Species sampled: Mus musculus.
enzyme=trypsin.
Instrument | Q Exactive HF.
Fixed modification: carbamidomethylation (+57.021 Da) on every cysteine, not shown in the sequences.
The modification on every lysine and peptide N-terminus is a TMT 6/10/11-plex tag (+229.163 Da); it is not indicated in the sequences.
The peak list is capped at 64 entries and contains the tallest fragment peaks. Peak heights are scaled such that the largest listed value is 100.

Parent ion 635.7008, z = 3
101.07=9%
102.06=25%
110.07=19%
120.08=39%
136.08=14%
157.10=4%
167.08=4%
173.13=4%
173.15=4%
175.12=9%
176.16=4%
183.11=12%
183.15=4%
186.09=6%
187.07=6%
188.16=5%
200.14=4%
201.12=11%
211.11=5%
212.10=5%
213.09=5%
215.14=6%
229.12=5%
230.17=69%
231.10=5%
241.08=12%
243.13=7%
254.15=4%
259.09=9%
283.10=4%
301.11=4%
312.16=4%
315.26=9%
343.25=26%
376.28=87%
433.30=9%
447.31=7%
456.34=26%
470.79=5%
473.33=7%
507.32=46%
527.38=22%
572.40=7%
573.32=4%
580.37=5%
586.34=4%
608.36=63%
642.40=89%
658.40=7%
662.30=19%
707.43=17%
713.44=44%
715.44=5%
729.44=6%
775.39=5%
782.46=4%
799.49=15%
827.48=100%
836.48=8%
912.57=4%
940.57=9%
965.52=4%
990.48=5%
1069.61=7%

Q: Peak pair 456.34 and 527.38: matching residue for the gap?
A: Observed difference: 71.04. Matching residue: alanine (A). Residue mass: 71.04.

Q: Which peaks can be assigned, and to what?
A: y1 376.28; y2 507.32; y3 608.36; y4 707.43; y5 836.48; y6 965.52; b1 343.25; b2 456.34; b3 527.38; b4 642.40; b5 713.44; b6 827.48; b7 940.57; b8 1069.61; a1 315.26; a6 799.49; a7 912.57; internal-VT-CO 173.13; internal-VT-H2O 183.11; internal-AN 186.09; internal-AD 187.07; internal-VT 201.12; internal-EV-H2O 211.11; internal-LE-CO 215.14; internal-EV 229.12; internal-EE-CO 231.10; internal-EE-H2O 241.08; internal-LE 243.13; internal-EE 259.09; internal-DAN 301.11; immonium E 102.06; intact tag 230.17

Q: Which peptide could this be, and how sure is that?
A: LLADANLEEVTMK - secure

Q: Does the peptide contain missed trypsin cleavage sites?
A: None were missed.

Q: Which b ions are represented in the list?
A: b1, b2, b3, b4, b5, b6, b7 and b8.

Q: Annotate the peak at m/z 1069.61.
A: Ion: b8. m/z: 1069.61. Corresponds to the first 8 residues (LLADANLE), charge 1+.

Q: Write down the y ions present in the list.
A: y1, y2, y3, y4, y5 and y6.